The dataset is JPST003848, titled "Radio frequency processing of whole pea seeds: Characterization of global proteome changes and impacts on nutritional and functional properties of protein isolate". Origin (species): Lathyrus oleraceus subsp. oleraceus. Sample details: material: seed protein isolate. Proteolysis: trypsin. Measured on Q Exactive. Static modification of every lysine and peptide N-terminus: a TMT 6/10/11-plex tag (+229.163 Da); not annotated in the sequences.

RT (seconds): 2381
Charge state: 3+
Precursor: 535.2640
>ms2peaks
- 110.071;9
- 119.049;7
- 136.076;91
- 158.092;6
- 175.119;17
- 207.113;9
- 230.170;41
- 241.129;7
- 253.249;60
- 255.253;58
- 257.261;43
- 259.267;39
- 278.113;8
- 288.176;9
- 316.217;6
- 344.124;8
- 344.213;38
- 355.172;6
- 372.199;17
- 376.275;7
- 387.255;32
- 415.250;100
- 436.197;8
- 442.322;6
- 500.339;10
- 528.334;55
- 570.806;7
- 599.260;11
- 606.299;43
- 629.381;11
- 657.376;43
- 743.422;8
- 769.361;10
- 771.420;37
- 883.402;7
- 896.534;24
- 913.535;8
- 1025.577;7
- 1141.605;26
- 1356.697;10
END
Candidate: NALENYAYNM[Oxidation]R
Estimated confidence: 99%
PTMs: oxidation on M10
Molecular formula: C66[13C]4H107N18[15N]O22S
Theoretical neutral mass: 1602.7663 Da
Mass error: +2.4 ppm
Measured neutral mass: 1602.770 Da
Residues the ladder does not order: Y6-A7, N9-M10
Interpreted peaks:
136.076  imm Y
158.092  y1-NH3
175.119  y1
230.170  cleaved tag
278.113  internal NY
316.217  a1
344.213  b1
372.199  y3-CH4SO
387.255  a2
415.250  b2
436.197  y3
500.339  a3
528.334  b3
599.260  y4
606.299  y5-CH4SO
629.381  a4
657.376  b4
743.422  a5
769.361  y6-CH4SO
771.420  b5
883.402  y7-CH4SO